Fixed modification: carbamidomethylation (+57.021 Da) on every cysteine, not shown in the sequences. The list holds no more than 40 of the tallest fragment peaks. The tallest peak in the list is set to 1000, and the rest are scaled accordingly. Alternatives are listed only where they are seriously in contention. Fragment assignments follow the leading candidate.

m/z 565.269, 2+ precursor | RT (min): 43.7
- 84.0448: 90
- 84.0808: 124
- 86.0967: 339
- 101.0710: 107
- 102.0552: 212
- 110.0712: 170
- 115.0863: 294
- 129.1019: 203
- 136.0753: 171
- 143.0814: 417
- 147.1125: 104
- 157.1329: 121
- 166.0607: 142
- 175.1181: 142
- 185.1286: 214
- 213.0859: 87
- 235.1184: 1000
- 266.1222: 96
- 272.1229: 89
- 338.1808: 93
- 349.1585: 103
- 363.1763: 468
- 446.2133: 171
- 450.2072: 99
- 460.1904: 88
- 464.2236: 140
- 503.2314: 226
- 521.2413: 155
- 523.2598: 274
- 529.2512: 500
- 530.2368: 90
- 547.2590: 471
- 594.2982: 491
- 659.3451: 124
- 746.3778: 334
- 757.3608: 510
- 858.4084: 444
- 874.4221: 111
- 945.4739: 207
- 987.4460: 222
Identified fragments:
175.1181 → y_1 +R
338.1808 → y_2 +Y
523.2598 → y_4 +NA
594.2982 → y_5 +A
757.3608 → y_6 +Y
858.4084 → y_7 +T
987.4460 → y_8 +E
143.0814 → b_2 +AA
272.1229 → b_3 +E
115.0863 → a_2
84.0448 → imm(E-H2O)
102.0552 → imm(E)
136.0753 → imm(Y)
Likeliest peptide: AAETYANAYR
Estimated probability: 99%
Theoretical neutral mass: 1128.5200 Da; Bonds covered: 7 of 9; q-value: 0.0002; Protein: Protein HflC (hflC, A0A9E4N2T2); Position in protein: 235-244; Measured neutral mass: 1128.523 Da; Residues the ladder does not order: N7-A8

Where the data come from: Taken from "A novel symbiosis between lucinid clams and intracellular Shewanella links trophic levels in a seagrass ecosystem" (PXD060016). Experimental condition: organism: Loripes orbiculatus with symbionts (Candidatus Thiodiazotropha taylori, Shewanella sp.); material: gill tissue; setting: intertidal seagrass sediment. For digestion, trypsin was used. Instrument used: Q Exactive HF. Fragmentation used: HCD.